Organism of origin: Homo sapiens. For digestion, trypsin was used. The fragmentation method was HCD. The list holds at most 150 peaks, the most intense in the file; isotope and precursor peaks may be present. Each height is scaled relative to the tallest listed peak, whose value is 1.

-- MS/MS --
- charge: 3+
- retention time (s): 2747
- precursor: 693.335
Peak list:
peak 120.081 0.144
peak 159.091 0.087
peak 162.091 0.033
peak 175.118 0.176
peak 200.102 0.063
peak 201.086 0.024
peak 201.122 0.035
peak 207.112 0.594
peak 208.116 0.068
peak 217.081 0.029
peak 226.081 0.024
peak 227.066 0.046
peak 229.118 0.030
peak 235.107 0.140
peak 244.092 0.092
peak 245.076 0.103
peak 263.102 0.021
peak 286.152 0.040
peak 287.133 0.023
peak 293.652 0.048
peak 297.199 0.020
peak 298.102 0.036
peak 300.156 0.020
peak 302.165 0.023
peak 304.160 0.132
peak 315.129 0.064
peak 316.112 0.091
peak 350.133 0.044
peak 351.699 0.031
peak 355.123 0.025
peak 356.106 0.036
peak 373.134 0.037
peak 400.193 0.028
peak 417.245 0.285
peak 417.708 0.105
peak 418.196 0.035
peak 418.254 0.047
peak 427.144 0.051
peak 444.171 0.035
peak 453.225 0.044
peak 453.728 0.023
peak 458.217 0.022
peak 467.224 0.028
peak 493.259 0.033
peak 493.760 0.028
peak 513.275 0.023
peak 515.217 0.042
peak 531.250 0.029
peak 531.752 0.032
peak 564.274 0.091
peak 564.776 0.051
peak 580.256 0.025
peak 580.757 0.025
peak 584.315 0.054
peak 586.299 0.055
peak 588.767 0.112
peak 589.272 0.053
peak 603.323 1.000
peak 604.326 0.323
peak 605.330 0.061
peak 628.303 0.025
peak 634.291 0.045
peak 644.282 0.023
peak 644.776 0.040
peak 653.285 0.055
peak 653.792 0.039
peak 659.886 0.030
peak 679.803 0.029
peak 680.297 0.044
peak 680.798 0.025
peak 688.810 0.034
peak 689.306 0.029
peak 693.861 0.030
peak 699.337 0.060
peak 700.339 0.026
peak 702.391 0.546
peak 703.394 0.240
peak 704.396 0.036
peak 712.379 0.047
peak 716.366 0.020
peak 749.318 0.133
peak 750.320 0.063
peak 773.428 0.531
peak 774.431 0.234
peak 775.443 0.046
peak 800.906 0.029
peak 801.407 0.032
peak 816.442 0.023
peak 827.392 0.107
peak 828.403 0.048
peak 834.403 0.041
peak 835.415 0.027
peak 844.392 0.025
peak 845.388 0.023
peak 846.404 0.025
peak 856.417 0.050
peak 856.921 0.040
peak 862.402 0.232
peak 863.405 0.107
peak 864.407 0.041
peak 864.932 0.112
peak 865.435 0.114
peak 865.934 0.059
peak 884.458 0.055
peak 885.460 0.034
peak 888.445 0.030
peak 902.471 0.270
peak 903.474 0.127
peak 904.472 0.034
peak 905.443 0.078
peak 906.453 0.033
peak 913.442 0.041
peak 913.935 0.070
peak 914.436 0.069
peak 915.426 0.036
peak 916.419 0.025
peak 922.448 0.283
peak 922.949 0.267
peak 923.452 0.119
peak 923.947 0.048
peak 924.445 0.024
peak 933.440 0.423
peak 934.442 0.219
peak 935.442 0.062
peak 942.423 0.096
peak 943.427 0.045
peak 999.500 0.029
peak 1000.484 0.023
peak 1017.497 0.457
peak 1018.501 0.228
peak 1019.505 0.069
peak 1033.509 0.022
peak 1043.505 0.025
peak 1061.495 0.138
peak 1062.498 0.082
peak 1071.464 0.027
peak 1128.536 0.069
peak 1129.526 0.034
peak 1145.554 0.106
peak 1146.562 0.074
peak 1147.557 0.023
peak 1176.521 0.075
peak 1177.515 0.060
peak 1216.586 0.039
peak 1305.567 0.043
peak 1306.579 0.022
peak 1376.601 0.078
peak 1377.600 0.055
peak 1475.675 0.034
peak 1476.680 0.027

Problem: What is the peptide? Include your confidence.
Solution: SFDQRDLAQDEAVWLER, high

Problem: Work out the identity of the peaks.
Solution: 175.118 = y1; 304.160 = y2; 417.245 = y3; 603.323 = y4; 302.165 = y4++; 702.391 = y5; 351.699 = y5++; 773.428 = y6; 902.471 = y7; 1017.497 = y8; 1145.554 = y9; 1216.586 = y10; 800.906 = y13++; 864.932 = y14++; 922.448 = y15++; 235.107 = b2; 350.133 = b3; 634.291 = b5; 749.318 = b6; 862.402 = b7; 933.440 = b8; 467.224 = b8++; 1061.495 = b9; 531.250 = b9++; 1176.521 = b10; 588.767 = b10++; 1305.567 = b11; 653.285 = b11++; 1376.601 = b12; 688.810 = b12++; 1475.675 = b13; 286.152 = y2-H2O; 287.133 = y2-NH3; 586.299 = y4-NH3; 293.652 = y4-NH3++; 884.458 = y7-H2O; 1128.536 = y9-NH3; 564.274 = y9-H2O++; 856.417 = y14-NH3++; 913.442 = y15-H2O++; 913.935 = y15-NH3++; 844.392 = b7-H2O; 915.426 = b8-H2O; 458.217 = b8-H2O++; 580.256 = b10-NH3++; 644.282 = b11-H2O++; 644.776 = b11-NH3++; 679.803 = b12-H2O++; 680.297 = b12-NH3++; 207.112 = a2; 834.403 = a7; 905.443 = a8; 1033.509 = a9; 200.102 = int(AQ); 201.086 = int(EA); 201.122 = int(DL-CO); 217.081 = int(DE-CO); 227.066 = int(DE-H2O); 229.118 = int(DL); 244.092 = int(DQ); 245.076 = int(DE); 263.102 = int(FD); 298.102 = int(DEA-H2O); 300.156 = int(DLA); 315.129 = int(AQD); 316.112 = int(DEA); 355.123 = int(QDE-H2O); 373.134 = int(QDE); 400.193 = int(DQR); 444.171 = int(AQDE); 513.275 = int(QRDL); 515.217 = int(DQRD); 120.081 = immonium F; 159.091 = immonium W; 208.116 = a2 M+1; 531.752 = b9++ M+1; 564.776 = y9-H2O++ M+1; 580.757 = b10-NH3++ M+1; 589.272 = b10++ M+1; 604.326 = y4 M+1; 605.330 = y4 M+2; 653.792 = b11++ M+1; 680.798 = b12-NH3++ M+1; 689.306 = b12++ M+1; 703.394 = y5 M+1; 704.396 = y5 M+2; 750.320 = b6 M+1; 774.431 = y6 M+1; 801.407 = y13++ M+1; 845.388 = b7-H2O M+1; 856.921 = y14-NH3++ M+1; 863.405 = b7 M+1; 864.407 = b7 M+2; 865.435 = y14++ M+1; 865.934 = y14++ M+2; 885.460 = y7-H2O M+1; 903.474 = y7 M+1; 904.472 = y7 M+2; 906.453 = a8 M+1; 914.436 = y15-NH3++ M+1; 922.949 = y15++ M+1; 923.452 = y15++ M+2; 923.947 = y15++ M+3; 934.442 = b8 M+1; 935.442 = b8 M+2; 1018.501 = y8 M+1; 1019.505 = y8 M+2; 1062.498 = b9 M+1; 1146.562 = y9 M+1; 1147.557 = y9 M+2; 1177.515 = b10 M+1; 1306.579 = b11 M+1; 1377.600 = b12 M+1; 1476.680 = b13 M+1

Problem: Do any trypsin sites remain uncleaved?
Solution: After R5; 1 in total.

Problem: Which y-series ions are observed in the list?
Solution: y1, y2, y3, y4, y5, y6, y7, y8, y9, y10, y13, y14 and y15.

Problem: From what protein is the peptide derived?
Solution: DNA-3-methyladenine glycosylase (MPG, P29372), residues 230 to 246.

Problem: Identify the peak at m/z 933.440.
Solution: m/z 933.440 corresponds to b8, i.e. the first 8 residues (SFDQRDLA), charge 1+.